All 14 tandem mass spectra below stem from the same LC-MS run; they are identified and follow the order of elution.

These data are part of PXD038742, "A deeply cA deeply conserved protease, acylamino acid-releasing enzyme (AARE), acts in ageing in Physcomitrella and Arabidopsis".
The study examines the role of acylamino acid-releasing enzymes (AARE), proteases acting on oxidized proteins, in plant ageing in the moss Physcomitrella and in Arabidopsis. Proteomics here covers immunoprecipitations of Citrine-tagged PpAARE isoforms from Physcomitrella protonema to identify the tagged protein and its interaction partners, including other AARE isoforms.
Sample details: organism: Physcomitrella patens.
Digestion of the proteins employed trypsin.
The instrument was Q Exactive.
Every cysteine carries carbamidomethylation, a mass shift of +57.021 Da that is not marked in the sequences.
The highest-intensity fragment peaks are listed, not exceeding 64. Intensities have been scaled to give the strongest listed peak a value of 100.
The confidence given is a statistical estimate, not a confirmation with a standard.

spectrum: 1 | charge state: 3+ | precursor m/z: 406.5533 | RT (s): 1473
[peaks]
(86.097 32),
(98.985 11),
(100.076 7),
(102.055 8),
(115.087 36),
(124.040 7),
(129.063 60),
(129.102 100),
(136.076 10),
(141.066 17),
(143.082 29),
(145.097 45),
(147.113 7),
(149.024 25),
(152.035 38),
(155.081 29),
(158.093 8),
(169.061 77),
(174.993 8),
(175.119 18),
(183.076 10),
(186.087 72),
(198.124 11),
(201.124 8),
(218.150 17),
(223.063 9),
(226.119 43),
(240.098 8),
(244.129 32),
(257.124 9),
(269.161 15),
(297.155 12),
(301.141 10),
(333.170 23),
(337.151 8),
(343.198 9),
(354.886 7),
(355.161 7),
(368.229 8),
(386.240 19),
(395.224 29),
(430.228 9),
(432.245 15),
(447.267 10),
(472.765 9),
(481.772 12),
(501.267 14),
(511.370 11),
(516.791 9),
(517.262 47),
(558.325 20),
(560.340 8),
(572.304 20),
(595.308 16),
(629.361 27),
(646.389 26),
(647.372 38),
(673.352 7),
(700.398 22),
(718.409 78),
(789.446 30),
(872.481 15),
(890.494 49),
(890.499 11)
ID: GQAATAASKVDKA - 99%
Modified residues: none
Monoisotopic mass: 1216.6412 Da
Mass error: -2.5 ppm
Cleavages seen: 9 of 12
Stretches of unproven order: G1-Q2, V10-D11, K12-A13
Ions assigned:
m/z 218.150: y2+
m/z 432.245: y4+
m/z 560.340: y5+
m/z 647.372: y6+
m/z 718.409: y7+
m/z 789.446: y8+
m/z 395.224: y8++
m/z 890.494: y9+
m/z 516.791: y11++
m/z 186.087: b2+
m/z 257.124: b3+
m/z 201.124: y2-NH3+
m/z 629.361: y6-H2O+
m/z 700.398: y7-H2O+
m/z 872.481: y9-H2O+
m/z 572.304: y12-NH3++
m/z 169.061: b2-NH3+
m/z 240.098: b3-NH3+
m/z 158.093: a2+
m/z 226.119: int(AAT-H2O)
m/z 244.129: int(AAT)
m/z 343.198: int(KVD)
m/z 386.240: int(ASKV)
m/z 430.228: int(SKVD)

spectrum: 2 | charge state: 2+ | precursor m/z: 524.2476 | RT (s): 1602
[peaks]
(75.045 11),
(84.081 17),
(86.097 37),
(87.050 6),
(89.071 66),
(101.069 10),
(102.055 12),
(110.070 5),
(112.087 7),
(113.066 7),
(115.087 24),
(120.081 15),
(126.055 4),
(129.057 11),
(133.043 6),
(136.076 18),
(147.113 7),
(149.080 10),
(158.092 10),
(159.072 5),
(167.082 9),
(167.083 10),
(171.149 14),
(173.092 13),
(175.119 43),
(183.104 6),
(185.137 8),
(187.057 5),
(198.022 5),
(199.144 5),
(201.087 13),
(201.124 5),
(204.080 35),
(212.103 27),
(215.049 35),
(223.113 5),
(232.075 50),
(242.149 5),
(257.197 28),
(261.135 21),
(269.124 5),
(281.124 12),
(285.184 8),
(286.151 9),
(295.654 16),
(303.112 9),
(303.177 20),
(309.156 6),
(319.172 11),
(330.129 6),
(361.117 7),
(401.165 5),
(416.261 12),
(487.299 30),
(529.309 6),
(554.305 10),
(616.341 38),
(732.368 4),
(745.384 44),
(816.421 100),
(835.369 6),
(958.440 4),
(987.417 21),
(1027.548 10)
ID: ACAEEALQR - 99%
Modified residues: only the fixed ones
Monoisotopic mass: 1046.4815 Da
Mass error: -0.8 ppm
Cleavages seen: 7 of 8
Stretches of unproven order: A1-C2
Ions assigned:
m/z 175.119: y1+
m/z 303.177: y2+
m/z 416.261: y3+
m/z 487.299: y4+
m/z 616.341: y5+
m/z 745.384: y6+
m/z 816.421: y7+
m/z 232.075: b2+
m/z 303.112: b3+
m/z 158.092: y1-NH3+
m/z 286.151: y2-NH3+
m/z 958.440: y8-H2O+
m/z 204.080: a2+
m/z 173.092: int(AE-CO)
m/z 201.087: int(AE)
m/z 242.149: int(LQ)
m/z 330.129: int(AEE)
m/z 361.117: int(CAE)
m/z 401.165: int(AEEA)
m/z 86.097: imm(L/I)
m/z 102.055: imm(E)
m/z 112.087: imm(R-NH3)
m/z 133.043: imm(C(cam))

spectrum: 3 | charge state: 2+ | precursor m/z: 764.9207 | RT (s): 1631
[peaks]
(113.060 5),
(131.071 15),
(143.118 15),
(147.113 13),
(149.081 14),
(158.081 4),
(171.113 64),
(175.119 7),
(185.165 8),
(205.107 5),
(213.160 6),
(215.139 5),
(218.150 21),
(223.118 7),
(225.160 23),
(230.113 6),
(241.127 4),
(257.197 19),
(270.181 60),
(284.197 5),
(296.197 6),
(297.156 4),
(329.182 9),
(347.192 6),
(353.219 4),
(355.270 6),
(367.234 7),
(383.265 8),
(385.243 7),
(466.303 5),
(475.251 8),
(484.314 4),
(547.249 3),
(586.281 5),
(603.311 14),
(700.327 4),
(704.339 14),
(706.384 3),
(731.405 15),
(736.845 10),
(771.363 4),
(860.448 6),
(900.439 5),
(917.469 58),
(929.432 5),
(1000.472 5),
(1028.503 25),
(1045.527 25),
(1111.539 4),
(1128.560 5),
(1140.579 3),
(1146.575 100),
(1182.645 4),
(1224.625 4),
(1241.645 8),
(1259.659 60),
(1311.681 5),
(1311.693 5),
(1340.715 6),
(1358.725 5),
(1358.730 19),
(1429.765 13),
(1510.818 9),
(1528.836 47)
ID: VAVLTQGEKQQEAK - 99%
Modified residues: none
Monoisotopic mass: 1527.8257 Da
Mass error: +0.8 ppm
Cleavages seen: 13 of 13
Stretches of unproven order: none
Ions assigned:
m/z 147.113: y1+
m/z 218.150: y2+
m/z 347.192: y3+
m/z 475.251: y4+
m/z 603.311: y5+
m/z 731.405: y6+
m/z 860.448: y7+
m/z 917.469: y8+
m/z 1045.527: y9+
m/z 1146.575: y10+
m/z 1259.659: y11+
m/z 1358.725: y12+
m/z 1429.765: y13+
m/z 171.113: b2+
m/z 270.181: b3+
m/z 383.265: b4+
m/z 484.314: b5+
m/z 1182.645: b11+
m/z 1311.693: b12+
m/z 329.182: y3-H2O+
m/z 586.281: y5-NH3+
m/z 900.439: y8-NH3+
m/z 1028.503: y9-NH3+
m/z 1128.560: y10-H2O+
m/z 1241.645: y11-H2O+
m/z 1340.715: y12-H2O+
m/z 706.384: y13-H2O++
m/z 466.303: b5-H2O+
m/z 143.118: a2+
m/z 355.270: a4+
m/z 1528.836: parent+
m/z 185.165: int(VL-CO)
m/z 213.160: int(VL)
m/z 215.139: int(LT)
m/z 230.113: int(TQ)
m/z 284.197: int(AVL)
m/z 385.243: int(AVLT)

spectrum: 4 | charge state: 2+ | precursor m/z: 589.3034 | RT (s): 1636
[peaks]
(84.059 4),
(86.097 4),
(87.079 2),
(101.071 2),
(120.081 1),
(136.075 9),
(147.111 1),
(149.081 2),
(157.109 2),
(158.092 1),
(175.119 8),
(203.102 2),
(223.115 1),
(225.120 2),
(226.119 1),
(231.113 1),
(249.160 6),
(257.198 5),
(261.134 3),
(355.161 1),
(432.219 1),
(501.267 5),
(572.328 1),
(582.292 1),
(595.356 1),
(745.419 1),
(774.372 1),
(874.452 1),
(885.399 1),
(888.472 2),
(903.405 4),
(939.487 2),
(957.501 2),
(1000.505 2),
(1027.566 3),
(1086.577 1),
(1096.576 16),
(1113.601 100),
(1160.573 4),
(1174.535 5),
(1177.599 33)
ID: RM[+15.9949]ELLSQER - 90%
Modified residues: oxidation on M2
Monoisotopic mass: 1176.5921 Da
Mass error: +0.1 ppm
Cleavages seen: 4 of 8
Protein: Large ribosomal subunit protein uL4 C-terminal domain-containing protein (LOC112275957, A9RI50)
Position in protein: 340-348
Stretches of unproven order: R1-E3, L4-S6
Ions assigned:
m/z 175.119: y1+
m/z 432.219: y3+
m/z 745.419: y6+
m/z 874.452: b7+
m/z 157.109: y1-H2O+
m/z 158.092: y1-NH3+
m/z 957.501: y8-CH4SO+
m/z 595.356: b5-CH4SO+
m/z 939.487: b8-CH4SO+
m/z 1177.599: parent+
m/z 86.097: imm(L/I)
m/z 101.071: imm(Q)

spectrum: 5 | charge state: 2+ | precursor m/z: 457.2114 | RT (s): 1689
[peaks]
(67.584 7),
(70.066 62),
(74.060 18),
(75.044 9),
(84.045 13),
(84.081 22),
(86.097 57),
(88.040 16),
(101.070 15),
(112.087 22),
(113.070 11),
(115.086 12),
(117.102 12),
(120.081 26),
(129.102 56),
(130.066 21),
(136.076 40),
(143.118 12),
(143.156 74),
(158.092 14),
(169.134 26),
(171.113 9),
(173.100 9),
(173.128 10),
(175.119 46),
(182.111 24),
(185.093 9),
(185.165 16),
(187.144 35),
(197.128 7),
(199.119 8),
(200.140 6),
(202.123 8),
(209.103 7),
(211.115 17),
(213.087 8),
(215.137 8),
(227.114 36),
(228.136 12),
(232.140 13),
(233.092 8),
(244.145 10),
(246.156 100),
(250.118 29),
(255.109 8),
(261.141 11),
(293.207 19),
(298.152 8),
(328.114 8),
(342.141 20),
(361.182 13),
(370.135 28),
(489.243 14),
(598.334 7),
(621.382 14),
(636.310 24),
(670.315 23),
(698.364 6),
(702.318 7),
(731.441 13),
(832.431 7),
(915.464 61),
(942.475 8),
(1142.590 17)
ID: NYFQEGR - 99%
Modified residues: none
Monoisotopic mass: 912.4090 Da
Mass error: -0.8 ppm
Cleavages seen: 5 of 6
Protein: CRM domain-containing protein (LOC112290331, A0A2K1JMB7)
Position in protein: 95-101
Stretches of unproven order: N1-Y2
Ions assigned:
m/z 175.119: y1+
m/z 232.140: y2+
m/z 361.182: y3+
m/z 489.243: y4+
m/z 636.310: y5+
m/z 158.092: y1-NH3+
m/z 250.118: a2+
m/z 84.045: imm(E-H2O)
m/z 101.070: imm(Q)
m/z 112.087: imm(R-NH3)
m/z 120.081: imm(F)
m/z 136.076: imm(Y)

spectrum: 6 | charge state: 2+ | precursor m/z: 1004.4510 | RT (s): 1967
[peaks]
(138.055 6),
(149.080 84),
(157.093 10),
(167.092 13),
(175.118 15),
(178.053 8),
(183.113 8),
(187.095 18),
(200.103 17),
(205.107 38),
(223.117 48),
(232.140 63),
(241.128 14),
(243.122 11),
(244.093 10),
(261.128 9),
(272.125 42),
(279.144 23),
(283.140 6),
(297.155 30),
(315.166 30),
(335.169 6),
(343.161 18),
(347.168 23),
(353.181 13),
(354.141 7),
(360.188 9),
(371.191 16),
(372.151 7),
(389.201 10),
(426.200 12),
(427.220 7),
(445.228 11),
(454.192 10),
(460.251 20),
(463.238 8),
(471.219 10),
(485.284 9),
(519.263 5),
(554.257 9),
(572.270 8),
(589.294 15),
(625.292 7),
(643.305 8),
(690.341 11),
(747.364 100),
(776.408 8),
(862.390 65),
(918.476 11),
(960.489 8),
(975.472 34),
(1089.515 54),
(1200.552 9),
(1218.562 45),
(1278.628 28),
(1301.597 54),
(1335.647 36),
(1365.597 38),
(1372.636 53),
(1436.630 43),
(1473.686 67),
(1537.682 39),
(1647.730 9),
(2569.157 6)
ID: VGDAQTAM[+15.9949]ENLDGTELDGR - 99%
Modified residues: oxidation on M8
Monoisotopic mass: 2006.8851 Da
Mass error: +1.2 ppm
Cleavages seen: 16 of 18
Protein: RRM domain-containing protein (LOC112276840, A0A2K1IH48)
Position in protein: 338-356
Stretches of unproven order: V1-D3
Ions assigned:
m/z 175.118: y1+
m/z 232.140: y2+
m/z 347.168: y3+
m/z 460.251: y4+
m/z 589.294: y5+
m/z 690.341: y6+
m/z 747.364: y7+
m/z 862.390: y8+
m/z 975.472: y9+
m/z 1089.515: y10+
m/z 1218.562: y11+
m/z 1365.597: y12+
m/z 1436.630: y13+
m/z 1537.682: y14+
m/z 272.125: b3+
m/z 343.161: b4+
m/z 471.219: b5+
m/z 572.270: b6+
m/z 643.305: b7+
m/z 1200.552: y11-H2O+
m/z 1301.597: y12-CH4SO+
m/z 1372.636: y13-CH4SO+
m/z 1473.686: y14-CH4SO+
m/z 1647.730: y15-H2O+
m/z 454.192: b5-NH3+
m/z 554.257: b6-H2O+
m/z 625.292: b7-H2O+
m/z 315.166: a4+
m/z 200.103: int(AQ)
m/z 244.093: int(EN)
m/z 372.151: int(GDAQ)

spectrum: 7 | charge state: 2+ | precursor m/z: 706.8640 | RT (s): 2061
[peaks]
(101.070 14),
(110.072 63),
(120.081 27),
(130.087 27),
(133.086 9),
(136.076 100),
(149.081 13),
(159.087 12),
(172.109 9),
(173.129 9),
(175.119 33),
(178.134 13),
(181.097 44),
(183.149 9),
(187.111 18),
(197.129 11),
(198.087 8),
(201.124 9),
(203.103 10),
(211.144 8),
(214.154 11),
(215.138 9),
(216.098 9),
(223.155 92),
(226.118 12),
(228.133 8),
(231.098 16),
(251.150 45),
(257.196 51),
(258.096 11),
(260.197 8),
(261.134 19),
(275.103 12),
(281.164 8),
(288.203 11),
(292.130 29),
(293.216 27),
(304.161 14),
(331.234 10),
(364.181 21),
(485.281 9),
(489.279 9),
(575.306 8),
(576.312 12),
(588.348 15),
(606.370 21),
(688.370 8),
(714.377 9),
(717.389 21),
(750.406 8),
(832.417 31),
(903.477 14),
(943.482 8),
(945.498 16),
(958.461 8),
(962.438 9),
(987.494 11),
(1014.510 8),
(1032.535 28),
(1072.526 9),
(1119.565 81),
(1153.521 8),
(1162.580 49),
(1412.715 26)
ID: HIMQSLQEDALK - 90%
Modified residues: none
Monoisotopic mass: 1411.7129 Da
Mass error: +0.4 ppm
Cleavages seen: 5 of 11
Protein: Plastid ribosomal protein L19 (LOC112273357, A0A2K1IVI1)
Position in protein: 113-124
Stretches of unproven order: H1-I2, M3-Q4, S5-Q7, E8-D9, L11-K12
Ions assigned:
m/z 260.197: y2+
m/z 331.234: y3+
m/z 575.306: y5+
m/z 903.477: y8+
m/z 1162.580: y10+
m/z 251.150: b2+
m/z 1153.521: b10+
m/z 130.087: y1-NH3+
m/z 1014.510: y9-NH3+
m/z 364.181: b3-H2O+
m/z 223.155: a2+
m/z 1412.715: parent+
m/z 101.070: imm(Q)
m/z 110.072: imm(H)

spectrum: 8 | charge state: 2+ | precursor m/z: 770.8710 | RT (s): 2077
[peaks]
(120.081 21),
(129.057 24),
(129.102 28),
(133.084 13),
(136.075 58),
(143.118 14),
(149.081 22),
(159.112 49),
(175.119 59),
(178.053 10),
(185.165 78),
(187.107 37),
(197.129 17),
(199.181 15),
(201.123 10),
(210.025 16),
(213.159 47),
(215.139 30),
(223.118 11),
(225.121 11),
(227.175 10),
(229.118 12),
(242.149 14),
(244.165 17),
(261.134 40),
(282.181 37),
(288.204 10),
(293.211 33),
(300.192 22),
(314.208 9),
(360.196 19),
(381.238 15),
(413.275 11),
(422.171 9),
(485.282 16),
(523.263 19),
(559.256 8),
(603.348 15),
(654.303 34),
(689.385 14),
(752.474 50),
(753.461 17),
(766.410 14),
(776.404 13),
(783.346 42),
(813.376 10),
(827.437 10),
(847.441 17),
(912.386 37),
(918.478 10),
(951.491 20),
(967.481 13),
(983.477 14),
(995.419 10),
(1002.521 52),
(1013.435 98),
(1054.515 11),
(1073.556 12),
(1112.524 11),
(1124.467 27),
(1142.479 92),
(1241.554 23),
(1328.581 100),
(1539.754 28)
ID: LVSVETEEMYNAR - 99%
Modified residues: none
Monoisotopic mass: 1539.7239 Da
Mass error: +2.3 ppm
Cleavages seen: 10 of 12
Protein: Large ribosomal subunit protein uL30m (LOC112277877, A0A2K1IBJ2)
Position in protein: 61-73
Stretches of unproven order: L1-V2, N11-A12
Ions assigned:
m/z 175.119: y1+
m/z 360.196: y3+
m/z 523.263: y4+
m/z 654.303: y5+
m/z 783.346: y6+
m/z 912.386: y7+
m/z 1013.435: y8+
m/z 1142.479: y9+
m/z 1241.554: y10+
m/z 1328.581: y11+
m/z 213.159: b2+
m/z 300.192: b3+
m/z 995.419: y8-H2O+
m/z 1124.467: y9-H2O+
m/z 282.181: b3-H2O+
m/z 185.165: a2+
m/z 159.112: int(VS-CO)
m/z 187.107: int(VS)
m/z 201.123: int(VE-CO)
m/z 229.118: int(VE)
m/z 136.075: imm(Y)

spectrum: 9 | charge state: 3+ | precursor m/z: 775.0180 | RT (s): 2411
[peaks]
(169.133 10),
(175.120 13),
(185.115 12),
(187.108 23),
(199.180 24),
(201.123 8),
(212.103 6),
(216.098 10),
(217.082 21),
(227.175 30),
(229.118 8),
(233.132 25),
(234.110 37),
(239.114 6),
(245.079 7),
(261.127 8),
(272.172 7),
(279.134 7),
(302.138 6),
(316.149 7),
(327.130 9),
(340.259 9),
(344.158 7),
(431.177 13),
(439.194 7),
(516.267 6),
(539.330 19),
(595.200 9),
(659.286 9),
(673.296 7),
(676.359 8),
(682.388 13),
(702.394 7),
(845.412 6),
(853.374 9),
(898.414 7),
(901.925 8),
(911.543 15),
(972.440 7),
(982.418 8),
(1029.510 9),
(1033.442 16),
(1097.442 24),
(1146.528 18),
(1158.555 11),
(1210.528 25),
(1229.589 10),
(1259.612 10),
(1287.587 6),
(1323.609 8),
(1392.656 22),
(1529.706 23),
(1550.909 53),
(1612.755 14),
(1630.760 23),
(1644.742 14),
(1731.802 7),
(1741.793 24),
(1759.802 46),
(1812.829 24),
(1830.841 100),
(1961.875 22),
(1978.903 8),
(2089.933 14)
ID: SVEDLDKELEAYHTEAMQTN - 99%
Modified residues: none
Monoisotopic mass: 2322.0322 Da
Mass error: -0.0 ppm
Cleavages seen: 14 of 19
Protein: RRM domain-containing protein (LOC112283231, A0A2K1KE31)
Position in protein: 258-277
Stretches of unproven order: S1-V2, L5-D6, K7-L9, T19-N20
Ions assigned:
m/z 234.110: y2+
m/z 187.108: b2+
m/z 316.149: b3+
m/z 431.177: b4+
m/z 659.286: b6+
m/z 1029.510: b9+
m/z 1158.555: b10+
m/z 1229.589: b11+
m/z 1392.656: b12+
m/z 1529.706: b13+
m/z 1630.760: b14+
m/z 1759.802: b15+
m/z 1830.841: b16+
m/z 1961.875: b17+
m/z 2089.933: b18+
m/z 216.098: y2-H2O+
m/z 217.082: y2-NH3+
m/z 344.158: y3-H2O+
m/z 898.414: b8-H2O+
m/z 1612.755: b14-H2O+
m/z 1741.793: b15-H2O+
m/z 1812.829: b16-H2O+
m/z 972.440: b17-H2O++
m/z 1731.802: a15+
m/z 201.123: int(VE-CO)
m/z 229.118: int(VE)
m/z 239.114: int(HT)
m/z 245.079: int(ED)
m/z 439.194: int(HTEA)
Apparently also in the isolation window: LLILDESDEM[+15.9949]LSR, charge 2, m/z 775.39; its peaks: y1+ 175.120, b2+ 227.175, b3+ 340.259, y7+ 853.374, y8+ 982.418, y9+ 1097.442, y10+ 1210.528, y11+ 1323.609

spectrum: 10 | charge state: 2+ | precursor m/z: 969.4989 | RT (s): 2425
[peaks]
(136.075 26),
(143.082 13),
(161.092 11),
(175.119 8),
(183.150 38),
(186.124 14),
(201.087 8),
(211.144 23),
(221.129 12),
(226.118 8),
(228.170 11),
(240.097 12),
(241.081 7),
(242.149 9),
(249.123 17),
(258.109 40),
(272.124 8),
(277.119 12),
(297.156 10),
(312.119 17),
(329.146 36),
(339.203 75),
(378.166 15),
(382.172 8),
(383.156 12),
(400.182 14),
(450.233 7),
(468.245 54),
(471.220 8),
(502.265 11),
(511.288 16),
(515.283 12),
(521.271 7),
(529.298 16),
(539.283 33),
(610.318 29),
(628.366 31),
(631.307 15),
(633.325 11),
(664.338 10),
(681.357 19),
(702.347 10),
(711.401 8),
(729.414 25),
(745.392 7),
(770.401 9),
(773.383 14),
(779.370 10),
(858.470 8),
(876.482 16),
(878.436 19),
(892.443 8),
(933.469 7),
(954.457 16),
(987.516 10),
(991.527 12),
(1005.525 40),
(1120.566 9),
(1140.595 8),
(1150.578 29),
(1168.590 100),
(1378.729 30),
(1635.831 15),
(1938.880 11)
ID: LTGKEVTFEYPIQEAAAA - 99%
Modified residues: none
Monoisotopic mass: 1936.9782 Da
Mass error: +2.6 ppm
Cleavages seen: 10 of 17
Protein: 40S ribosomal protein S7 (LOC112273574, A9T1N9)
Position in protein: 178-195
Stretches of unproven order: L1-E5, Q13-E14
Ions assigned:
m/z 161.092: y2+
m/z 770.401: y8+
m/z 933.469: y9+
m/z 529.298: b5+
m/z 628.366: b6+
m/z 729.414: b7+
m/z 876.482: b8+
m/z 1005.525: b9+
m/z 1168.590: b10+
m/z 633.325: b11++
m/z 1378.729: b12+
m/z 1635.831: b14+
m/z 143.082: y2-H2O+
m/z 511.288: b5-H2O+
m/z 711.401: b7-H2O+
m/z 858.470: b8-H2O+
m/z 987.516: b9-H2O+
m/z 1150.578: b10-H2O+
m/z 681.357: b12-NH3++
m/z 1140.595: a10+
m/z 272.124: int(EAA)
m/z 329.146: int(QEA)
m/z 339.203: int(PIQ)
m/z 378.166: int(TFE)
m/z 400.182: int(QEAA)
m/z 468.245: int(PIQE)
m/z 502.265: int(YPIQ)
m/z 539.283: int(PIQEA)
m/z 610.318: int(PIQEAA)
m/z 136.075: imm(Y)

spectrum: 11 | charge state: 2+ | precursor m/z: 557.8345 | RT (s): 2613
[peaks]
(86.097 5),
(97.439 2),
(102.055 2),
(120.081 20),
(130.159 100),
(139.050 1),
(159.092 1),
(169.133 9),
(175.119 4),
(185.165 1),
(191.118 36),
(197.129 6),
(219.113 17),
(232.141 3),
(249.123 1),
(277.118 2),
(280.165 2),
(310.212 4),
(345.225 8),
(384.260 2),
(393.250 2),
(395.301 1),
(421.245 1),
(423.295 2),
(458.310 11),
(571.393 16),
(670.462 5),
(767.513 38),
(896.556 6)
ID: AFEPVLLLGR - 99%
Modified residues: none
Monoisotopic mass: 1113.6546 Da
Mass error: -0.2 ppm
Cleavages seen: 8 of 9
Stretches of unproven order: A1-F2
Ions assigned:
m/z 175.119: y1+
m/z 232.141: y2+
m/z 345.225: y3+
m/z 458.310: y4+
m/z 571.393: y5+
m/z 670.462: y6+
m/z 767.513: y7+
m/z 384.260: y7++
m/z 896.556: y8+
m/z 219.113: b2+
m/z 191.118: a2+
m/z 169.133: int(PV-CO)
m/z 197.129: int(PV)
m/z 249.123: int(FE-CO)
m/z 277.118: int(FE)
m/z 310.212: int(PVL)
m/z 423.295: int(PVLL)
m/z 86.097: imm(L/I)
m/z 102.055: imm(E)
m/z 120.081: imm(F)

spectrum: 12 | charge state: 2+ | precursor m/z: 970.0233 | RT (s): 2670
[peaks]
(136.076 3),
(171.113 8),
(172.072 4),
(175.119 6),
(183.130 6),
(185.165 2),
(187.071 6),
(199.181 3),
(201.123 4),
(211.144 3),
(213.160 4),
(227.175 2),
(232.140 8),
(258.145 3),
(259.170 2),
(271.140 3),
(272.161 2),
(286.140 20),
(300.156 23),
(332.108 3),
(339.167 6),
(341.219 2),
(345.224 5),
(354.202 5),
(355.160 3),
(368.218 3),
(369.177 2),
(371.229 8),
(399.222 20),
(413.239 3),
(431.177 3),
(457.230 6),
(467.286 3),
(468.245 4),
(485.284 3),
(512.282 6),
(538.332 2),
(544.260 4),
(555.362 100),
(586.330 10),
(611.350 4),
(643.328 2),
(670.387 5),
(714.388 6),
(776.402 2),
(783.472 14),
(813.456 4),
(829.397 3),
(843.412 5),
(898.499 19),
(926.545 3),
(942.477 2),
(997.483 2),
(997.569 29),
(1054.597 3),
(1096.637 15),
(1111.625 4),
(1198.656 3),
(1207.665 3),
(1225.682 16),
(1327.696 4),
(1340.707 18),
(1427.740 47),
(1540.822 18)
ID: IGEVLSDEVVDLDPILGR - 99%
Modified residues: none
Monoisotopic mass: 1938.0310 Da
Mass error: +0.6 ppm
Cleavages seen: 15 of 17
Protein: Sigma 54 modulation/S30EA ribosomal protein C-terminal domain-containing protein (LOC112295268, A0A2K1J211)
Position in protein: 203-220
Stretches of unproven order: I1-G2, P14-I15
Ions assigned:
m/z 175.119: y1+
m/z 232.140: y2+
m/z 345.224: y3+
m/z 555.362: y5+
m/z 670.387: y6+
m/z 783.472: y7+
m/z 898.499: y8+
m/z 997.569: y9+
m/z 1096.637: y10+
m/z 1225.682: y11+
m/z 1340.707: y12+
m/z 1427.740: y13+
m/z 1540.822: y14+
m/z 171.113: b2+
m/z 300.156: b3+
m/z 399.222: b4+
m/z 843.412: b8+
m/z 942.477: b9+
m/z 538.332: y5-NH3+
m/z 1207.665: y11-H2O+
m/z 272.161: a3+
m/z 371.229: a4+
m/z 185.165: int(VL-CO)
m/z 187.071: int(GE)
m/z 199.181: int(IL-CO)
m/z 201.123: int(LS)
m/z 211.144: int(PI)
m/z 213.160: int(VL)
m/z 227.175: int(IL)
m/z 286.140: int(GEV)
m/z 332.108: int(SDE)
m/z 431.177: int(SDEV)

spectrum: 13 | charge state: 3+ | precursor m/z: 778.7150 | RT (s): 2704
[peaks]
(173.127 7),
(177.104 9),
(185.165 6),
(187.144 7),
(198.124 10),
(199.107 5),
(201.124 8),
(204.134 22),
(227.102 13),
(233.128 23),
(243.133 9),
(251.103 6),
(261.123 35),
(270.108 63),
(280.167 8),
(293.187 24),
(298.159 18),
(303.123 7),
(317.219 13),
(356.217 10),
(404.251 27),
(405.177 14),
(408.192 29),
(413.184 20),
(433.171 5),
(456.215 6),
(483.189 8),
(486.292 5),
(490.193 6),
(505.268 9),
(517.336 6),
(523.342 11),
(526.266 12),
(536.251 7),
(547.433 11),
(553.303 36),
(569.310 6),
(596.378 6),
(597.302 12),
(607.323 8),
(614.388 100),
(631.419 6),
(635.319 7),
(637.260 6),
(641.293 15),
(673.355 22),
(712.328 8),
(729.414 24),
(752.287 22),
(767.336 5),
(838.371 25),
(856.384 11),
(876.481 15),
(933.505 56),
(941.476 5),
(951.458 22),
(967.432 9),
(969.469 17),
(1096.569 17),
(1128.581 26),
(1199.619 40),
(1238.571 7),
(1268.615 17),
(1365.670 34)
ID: APEWLDGSLPGDYGFDPLSLGK - 99%
Modified residues: none
Monoisotopic mass: 2333.1216 Da
Mass error: +0.7 ppm
Cleavages seen: 14 of 21
Stretches of unproven order: A1-L5, G7-S8, G11-D12, G21-K22
Ions assigned:
m/z 204.134: y2+
m/z 317.219: y3+
m/z 404.251: y4+
m/z 517.336: y5+
m/z 614.388: y6+
m/z 729.414: y7+
m/z 876.481: y8+
m/z 933.505: y9+
m/z 1096.569: y10+
m/z 1268.615: y12+
m/z 1365.670: y13+
m/z 597.302: b5+
m/z 712.328: b6+
m/z 856.384: b8+
m/z 969.469: b9+
m/z 1238.571: b12+
m/z 596.378: y6-H2O+
m/z 838.371: b8-H2O+
m/z 951.458: b9-H2O+
m/z 569.310: a5+
m/z 941.476: a9+
m/z 173.127: int(SL-CO)
m/z 199.107: int(PE-CO)
m/z 201.124: int(SL)
m/z 227.102: int(PE)
m/z 270.108: int(PGD)
m/z 413.184: int(PEW)
m/z 433.171: int(PGDY)
m/z 483.189: int(DYGF)
m/z 490.193: int(PGDYG)
m/z 526.266: int(PEWL)
m/z 637.260: int(PGDYGF)
m/z 641.293: int(PEWLD)

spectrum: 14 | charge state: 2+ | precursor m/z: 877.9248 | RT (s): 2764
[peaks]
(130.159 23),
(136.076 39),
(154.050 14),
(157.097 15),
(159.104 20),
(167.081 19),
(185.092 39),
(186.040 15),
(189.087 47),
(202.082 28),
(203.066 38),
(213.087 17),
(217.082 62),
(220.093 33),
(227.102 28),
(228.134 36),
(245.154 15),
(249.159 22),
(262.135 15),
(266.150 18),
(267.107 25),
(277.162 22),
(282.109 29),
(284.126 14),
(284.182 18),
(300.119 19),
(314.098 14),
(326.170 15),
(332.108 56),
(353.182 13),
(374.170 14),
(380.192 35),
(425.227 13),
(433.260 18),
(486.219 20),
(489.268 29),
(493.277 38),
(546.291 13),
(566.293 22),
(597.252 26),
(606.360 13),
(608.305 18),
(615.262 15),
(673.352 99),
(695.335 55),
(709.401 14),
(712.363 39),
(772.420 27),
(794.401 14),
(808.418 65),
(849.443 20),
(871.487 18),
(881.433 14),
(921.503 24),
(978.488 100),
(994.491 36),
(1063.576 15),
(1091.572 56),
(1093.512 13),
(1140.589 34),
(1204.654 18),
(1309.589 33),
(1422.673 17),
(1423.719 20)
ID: SEDPSVSDIIHEIINS - 90%
Modified residues: none
Monoisotopic mass: 1753.8370 Da
Mass error: -1.1 ppm
Cleavages seen: 7 of 15
Protein: Coatomer subunit gamma (LOC112293717, A0A2K1J895)
Position in protein: 787-802
Stretches of unproven order: S1-E2, P4-V6, S7-I10, H11-E12, N15-S16
Ions assigned:
m/z 220.093: y2+
m/z 712.363: y6+
m/z 1140.589: y10+
m/z 217.082: b2+
m/z 332.108: b3+
m/z 615.262: b6+
m/z 1309.589: b12+
m/z 1422.673: b13+
m/z 202.082: y2-H2O+
m/z 203.066: y2-NH3+
m/z 695.335: y6-NH3+
m/z 808.418: y7-NH3+
m/z 921.503: y8-NH3+
m/z 314.098: b3-H2O+
m/z 597.252: b6-H2O+
m/z 189.087: a2+
m/z 282.109: int(DPS-H2O)
m/z 300.119: int(DPS)
m/z 380.192: int(IHE)
m/z 486.219: int(PSVSD)
m/z 493.277: int(IIHE)